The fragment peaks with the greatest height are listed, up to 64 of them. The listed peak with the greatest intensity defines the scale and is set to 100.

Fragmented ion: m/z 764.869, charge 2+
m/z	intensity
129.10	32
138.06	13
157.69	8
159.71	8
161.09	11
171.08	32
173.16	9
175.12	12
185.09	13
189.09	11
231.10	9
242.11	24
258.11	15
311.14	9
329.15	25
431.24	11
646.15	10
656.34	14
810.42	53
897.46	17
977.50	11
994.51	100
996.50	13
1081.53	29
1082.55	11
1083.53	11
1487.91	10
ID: TSASTSPSPGPGAAGQR
Probability: 99%
Formula: C61H101N21O25 | Calculated mass: 1527.7277 Da | Bond coverage: 8 of 16 | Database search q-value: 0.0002 | Neutral mass: 1527.723 Da | Order taken from the database: T1-S2, A3-T5, P9-G10, P11-A13, A14-Q16
Peak annotations: 161.09: a2 | 171.08: b2-H2O | 175.12: y1 | 185.09: SP internal | 189.09: b2 | 242.11: b3-H2O | 329.15: b4-H2O | 431.24: y4 | 656.34: y7 | 810.42: y9 | 897.46: y10 | 994.51: y11 | 1081.53: y12

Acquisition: The sample: material: conidial surface peptides (trypsin shaving); medium: potato dextrose agar. Peptides were generated by digestion with trypsin. Spectra were acquired on Q Exactive HF.